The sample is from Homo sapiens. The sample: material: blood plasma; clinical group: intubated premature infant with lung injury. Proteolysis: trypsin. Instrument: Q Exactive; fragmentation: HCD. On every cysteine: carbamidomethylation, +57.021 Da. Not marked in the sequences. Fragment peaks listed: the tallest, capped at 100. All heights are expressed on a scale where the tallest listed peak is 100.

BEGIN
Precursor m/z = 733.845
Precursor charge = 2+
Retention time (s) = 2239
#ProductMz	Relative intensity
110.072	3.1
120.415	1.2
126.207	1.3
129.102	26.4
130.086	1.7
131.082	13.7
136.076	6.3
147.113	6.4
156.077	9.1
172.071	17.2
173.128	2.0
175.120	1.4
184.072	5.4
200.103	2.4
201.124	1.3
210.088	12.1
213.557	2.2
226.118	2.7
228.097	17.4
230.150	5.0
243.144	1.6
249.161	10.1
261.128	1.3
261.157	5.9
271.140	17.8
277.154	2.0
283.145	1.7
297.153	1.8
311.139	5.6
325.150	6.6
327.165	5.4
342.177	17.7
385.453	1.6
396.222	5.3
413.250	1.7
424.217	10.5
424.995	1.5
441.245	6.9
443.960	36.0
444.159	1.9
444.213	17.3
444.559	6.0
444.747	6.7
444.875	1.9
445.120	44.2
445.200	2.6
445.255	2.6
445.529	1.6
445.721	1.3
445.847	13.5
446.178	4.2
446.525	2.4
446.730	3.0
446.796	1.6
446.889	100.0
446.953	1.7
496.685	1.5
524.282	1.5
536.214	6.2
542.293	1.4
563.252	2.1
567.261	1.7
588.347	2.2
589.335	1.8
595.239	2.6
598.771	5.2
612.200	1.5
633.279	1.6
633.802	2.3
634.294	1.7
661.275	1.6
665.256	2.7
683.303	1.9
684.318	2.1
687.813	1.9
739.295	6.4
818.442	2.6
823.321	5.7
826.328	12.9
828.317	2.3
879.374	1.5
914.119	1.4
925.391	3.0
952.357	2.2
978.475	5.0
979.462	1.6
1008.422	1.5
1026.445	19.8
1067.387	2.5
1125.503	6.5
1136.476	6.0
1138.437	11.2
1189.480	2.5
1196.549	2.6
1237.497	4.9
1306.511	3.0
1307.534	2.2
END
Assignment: GNVAVTVSGHTCQH [0.98]
Formula: C59H95N21O21S
Cleavages seen: 9 of 13
Species: Homo sapiens
Precursor neutral mass: 1465.675 Da
Matched peaks:
110.072	imm H
156.077	y1
172.071	b2
243.144	a3
271.140	b3
325.150	b4-NH3
342.177	b4
413.250	a5
424.217	b5-NH3
441.245	b5
444.159	y3
524.282	b6-H2O
542.293	b6
563.252	y10 2+
598.771	y11 2+
739.295	y6
826.328	y7
925.391	y8
1008.422	y9-H2O
1026.445	y9
1125.503	y10
1196.549	y11